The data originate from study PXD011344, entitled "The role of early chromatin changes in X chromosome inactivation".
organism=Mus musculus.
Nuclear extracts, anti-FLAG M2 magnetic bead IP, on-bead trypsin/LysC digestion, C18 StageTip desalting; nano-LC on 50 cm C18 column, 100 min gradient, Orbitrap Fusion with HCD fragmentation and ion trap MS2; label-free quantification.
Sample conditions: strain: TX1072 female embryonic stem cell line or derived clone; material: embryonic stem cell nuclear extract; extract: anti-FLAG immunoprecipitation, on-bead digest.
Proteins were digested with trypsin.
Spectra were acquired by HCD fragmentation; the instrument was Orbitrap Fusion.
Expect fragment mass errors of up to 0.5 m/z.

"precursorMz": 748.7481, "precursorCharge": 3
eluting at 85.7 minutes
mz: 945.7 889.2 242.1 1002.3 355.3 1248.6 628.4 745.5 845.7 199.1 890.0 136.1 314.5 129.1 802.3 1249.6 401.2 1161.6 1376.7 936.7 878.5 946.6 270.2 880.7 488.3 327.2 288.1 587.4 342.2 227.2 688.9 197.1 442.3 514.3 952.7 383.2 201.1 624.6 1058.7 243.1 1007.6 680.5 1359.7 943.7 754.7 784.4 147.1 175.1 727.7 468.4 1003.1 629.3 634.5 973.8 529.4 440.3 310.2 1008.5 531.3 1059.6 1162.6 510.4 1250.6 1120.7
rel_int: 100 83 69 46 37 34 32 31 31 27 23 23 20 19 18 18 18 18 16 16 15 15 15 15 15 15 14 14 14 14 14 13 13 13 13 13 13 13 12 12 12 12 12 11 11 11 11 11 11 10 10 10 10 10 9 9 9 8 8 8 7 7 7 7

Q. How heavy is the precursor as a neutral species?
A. Subtract 1.00728 from the m/z and multiply the result by 3: 2243.222 Da.

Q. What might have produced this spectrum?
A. GAIILSSLLQSCDQEVVNKVK - 0.99

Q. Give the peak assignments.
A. 147.1 [y1], 488.3 [y4], 587.4 [y5], 943.7 [y8], 1161.6 [y10], 1248.6 [y11], 1376.7 [y12], 688.9 [y12²⁺], 745.5 [y13²⁺], 802.3 [y14²⁺], 845.7 [y15²⁺], 889.2 [y16²⁺], 945.7 [y17²⁺], 1002.3 [y18²⁺], 129.1 [b2], 242.1 [b3], 355.3 [b4], 468.4 [b5], 1359.7 [y12-NH3], 327.2 [a4], 440.3 [a5], 1058.7 [y19²⁺ or y9], 1162.6 [y10 13C], 1249.6 [y11 13C]

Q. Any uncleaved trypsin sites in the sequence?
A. 1 skipped, after K19.

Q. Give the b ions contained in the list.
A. b2, b3, b4 and b5.

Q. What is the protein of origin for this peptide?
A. Pumilio homolog 3 (Pum3, Q8BKS9), residues 598 to 618.

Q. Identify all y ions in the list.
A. y1, y4, y5, y8, y10, y11, y12, y13, y14, y15, y16, y17 and y18.